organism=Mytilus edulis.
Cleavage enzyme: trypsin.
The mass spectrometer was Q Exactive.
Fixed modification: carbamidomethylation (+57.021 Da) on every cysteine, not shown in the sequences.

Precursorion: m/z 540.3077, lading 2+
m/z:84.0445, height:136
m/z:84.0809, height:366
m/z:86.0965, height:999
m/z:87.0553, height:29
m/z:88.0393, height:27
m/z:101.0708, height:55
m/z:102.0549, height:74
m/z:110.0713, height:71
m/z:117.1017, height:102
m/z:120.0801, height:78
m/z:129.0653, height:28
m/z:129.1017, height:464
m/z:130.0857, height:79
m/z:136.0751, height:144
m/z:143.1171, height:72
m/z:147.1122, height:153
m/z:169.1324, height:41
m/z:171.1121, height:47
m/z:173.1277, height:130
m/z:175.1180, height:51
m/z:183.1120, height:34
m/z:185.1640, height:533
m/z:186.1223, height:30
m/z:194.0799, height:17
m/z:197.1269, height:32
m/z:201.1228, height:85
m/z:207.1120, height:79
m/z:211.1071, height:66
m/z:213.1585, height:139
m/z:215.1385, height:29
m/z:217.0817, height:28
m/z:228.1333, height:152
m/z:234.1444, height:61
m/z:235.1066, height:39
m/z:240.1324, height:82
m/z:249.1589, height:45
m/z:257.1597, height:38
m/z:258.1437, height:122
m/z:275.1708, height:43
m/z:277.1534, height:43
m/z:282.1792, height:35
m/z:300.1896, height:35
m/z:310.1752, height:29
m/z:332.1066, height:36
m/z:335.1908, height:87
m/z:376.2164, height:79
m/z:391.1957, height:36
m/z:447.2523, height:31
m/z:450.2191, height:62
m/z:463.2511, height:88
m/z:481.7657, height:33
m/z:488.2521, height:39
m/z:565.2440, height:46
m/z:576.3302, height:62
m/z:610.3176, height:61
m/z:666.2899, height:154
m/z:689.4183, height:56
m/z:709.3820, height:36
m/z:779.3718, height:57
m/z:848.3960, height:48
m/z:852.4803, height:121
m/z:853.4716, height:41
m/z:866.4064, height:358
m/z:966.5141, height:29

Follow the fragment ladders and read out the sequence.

The precursor, m/z 540.3077 with charge state 2+, has neutral mass 1078.601 Da.

y series | from C-terminus | start H2O + H+ (19.018):
y1 147.1122: +128.0944 = K
y2 275.1708: +128.0586 = Q
y3 376.2164: +101.0456 = T
y4 447.2523: +71.0359 = A
y5 610.3176: +163.0653 = Y
y6 709.3820: +99.0644 = V
y? 966.5141: +257.1321 = a gap that fits A + W, or E + K, or R + T (order open)
Step from the last y ion to MH+: 113.09 = L/I

Reading from the N-terminal end, the b series starts at a proton (1.007):
b2 171.1121: +170.1048 = a gap that fits A + V, or G + L/I (order open)
b3 258.1437: +87.0316 = S

b 171.1121 plus y 966.5141 differs from the neutral mass plus two protons by 57.01 = G
b 258.1437 plus y 709.3820 differs from the neutral mass plus two protons by 113.09 = L/I

The matched peptide is LGSLVYATQK, calculated mass 1078.602 Da. Note that the steps do not separate L from I.

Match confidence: firm, 99%
Annotation: 147.1122: y1 | 275.1708: y2 | 376.2164: y3 | 447.2523: y4 | 610.3176: y5 | 709.3820: y6 | 966.5141: y9 | 171.1121: b2 | 258.1437: b3 | 129.1017: y1-H2O | 130.0857: y1-NH3 | 257.1597: y2-H2O | 240.1324: b3-H2O | 143.1171: a2 | 463.2511: internal SLVY | 84.0445: imm(Q-NH3) | 84.0809: imm(K-NH3) | 86.0965: imm(L/I) | 101.0708: imm(Q) | 136.0751: imm(Y)
Likely also present: VISLTDDTSK (2+, m/z 539.78): 213.1585: b2 | 234.1444: y2 | 300.1896: b3 | 335.1908: y3 | 450.2191: y4 | 565.2440: y5 | 666.2899: y6 | 779.3718: y7 | 866.4064: y8